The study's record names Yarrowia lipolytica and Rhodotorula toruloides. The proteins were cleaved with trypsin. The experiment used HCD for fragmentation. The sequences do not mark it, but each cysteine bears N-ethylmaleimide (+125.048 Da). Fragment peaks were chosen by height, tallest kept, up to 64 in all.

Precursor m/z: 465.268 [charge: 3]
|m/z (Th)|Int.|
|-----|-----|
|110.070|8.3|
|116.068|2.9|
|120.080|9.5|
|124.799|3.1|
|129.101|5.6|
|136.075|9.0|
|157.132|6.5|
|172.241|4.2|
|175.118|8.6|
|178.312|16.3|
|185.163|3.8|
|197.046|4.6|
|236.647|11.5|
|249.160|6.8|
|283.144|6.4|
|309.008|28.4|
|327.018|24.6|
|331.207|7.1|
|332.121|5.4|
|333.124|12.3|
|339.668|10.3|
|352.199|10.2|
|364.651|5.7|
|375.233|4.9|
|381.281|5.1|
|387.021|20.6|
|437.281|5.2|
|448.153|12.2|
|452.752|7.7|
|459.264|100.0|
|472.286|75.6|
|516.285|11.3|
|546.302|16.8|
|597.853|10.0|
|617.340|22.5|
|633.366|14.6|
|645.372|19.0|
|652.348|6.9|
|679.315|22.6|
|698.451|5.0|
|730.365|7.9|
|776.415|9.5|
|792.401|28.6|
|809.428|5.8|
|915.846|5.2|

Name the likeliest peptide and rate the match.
{"QAQRPDLLPSLR": 0.99}

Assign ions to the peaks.
175.12 [y1], 375.23 [y3], 472.29 [y4], 236.65 [y4²⁺], 698.45 [y6], 597.85 [y10²⁺], 633.37 [y11²⁺], 809.43 [b7], 679.32 [b6-NH3], 339.67 [b6-H2O²⁺], 792.40 [b7-NH3], 452.75 [b8-H2O²⁺], 459.26 [p-H2O³⁺]